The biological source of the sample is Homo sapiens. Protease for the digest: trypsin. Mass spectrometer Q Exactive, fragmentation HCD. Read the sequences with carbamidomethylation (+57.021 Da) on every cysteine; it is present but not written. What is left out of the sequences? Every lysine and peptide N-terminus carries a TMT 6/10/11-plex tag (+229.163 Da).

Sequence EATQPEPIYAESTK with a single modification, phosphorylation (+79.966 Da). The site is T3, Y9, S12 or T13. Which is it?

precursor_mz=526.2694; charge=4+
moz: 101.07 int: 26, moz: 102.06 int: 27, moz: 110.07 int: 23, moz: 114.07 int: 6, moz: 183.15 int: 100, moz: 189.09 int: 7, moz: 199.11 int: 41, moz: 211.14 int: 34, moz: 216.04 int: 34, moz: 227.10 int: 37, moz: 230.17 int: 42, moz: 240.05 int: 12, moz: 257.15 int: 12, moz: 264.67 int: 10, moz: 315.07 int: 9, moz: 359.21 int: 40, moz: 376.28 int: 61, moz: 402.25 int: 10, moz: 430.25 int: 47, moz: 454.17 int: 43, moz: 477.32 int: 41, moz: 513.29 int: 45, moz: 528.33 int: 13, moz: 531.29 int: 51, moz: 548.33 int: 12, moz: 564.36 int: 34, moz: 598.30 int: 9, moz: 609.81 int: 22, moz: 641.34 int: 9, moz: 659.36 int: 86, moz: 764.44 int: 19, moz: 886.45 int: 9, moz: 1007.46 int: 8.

Site assignment: Y9 (EATQPEPIY[Phospho]AESTK). The site that agrees with y3 at 564.36 and y5 at 764.44 is Y9 and not S12. A fit to y2 at 477.32, y3 at 564.36 and y5 at 764.44 is obtained with Y9 and not with T13. b3 at 531.29, b4 at 659.36 and y6 at 1007.46 can be matched with the modification on Y9, but not with it on T3.

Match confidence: 0.99
Ion assignments: 183.15 internal PI-28, 659.36 b4, 376.28 y1, 531.29 b3, 430.25 b2, 513.29 b3-18, 454.17 internal PIY[Phospho], 230.17 tag ion, 199.11 internal PE-28, 477.32 y2, 359.21 b1, 227.10 internal PE, 216.04 Imm-Y(ph), 564.36 y3, 211.14 internal PI, 102.06 Imm-E, 101.07 Imm-Q, 764.44 y5, 402.25 a2, 641.34 b4-18, 315.07 internal Y[Phospho]A, 1007.46 y6, 189.09 internal ST